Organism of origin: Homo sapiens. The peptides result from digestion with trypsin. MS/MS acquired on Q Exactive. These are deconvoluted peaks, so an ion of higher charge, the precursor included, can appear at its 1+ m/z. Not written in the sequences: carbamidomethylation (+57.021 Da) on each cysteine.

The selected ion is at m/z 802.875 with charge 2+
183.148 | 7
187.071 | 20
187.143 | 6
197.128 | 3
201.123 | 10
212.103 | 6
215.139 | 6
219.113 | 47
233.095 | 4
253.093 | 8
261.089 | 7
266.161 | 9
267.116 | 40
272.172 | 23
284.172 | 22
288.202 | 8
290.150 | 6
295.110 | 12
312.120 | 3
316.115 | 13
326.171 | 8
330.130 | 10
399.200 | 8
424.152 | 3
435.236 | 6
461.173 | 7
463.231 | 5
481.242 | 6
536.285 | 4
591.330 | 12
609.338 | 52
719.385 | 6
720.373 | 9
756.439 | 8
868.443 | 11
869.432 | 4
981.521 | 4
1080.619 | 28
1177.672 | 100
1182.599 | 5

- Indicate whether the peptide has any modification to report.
  Nope.

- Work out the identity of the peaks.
  284.17 y2 | 399.20 y3 | 609.34 y5 | 868.44 y7 | 981.52 y8 | 295.11 b2 | 424.15 b3 | 266.16 y2-H2O | 591.33 y5-H2O | 719.39 y6-H2O | 720.37 y6-NH3 | 267.12 a2 | 312.12 int(EEA-H2O) | 326.17 int(PLD) | 330.13 int(EEA) | 461.17 int(MEEA) | 463.23 int(PLDH)

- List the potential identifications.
  YMEEAIMQPLDHK (99%)

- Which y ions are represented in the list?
  y2, y3, y5, y7 and y8.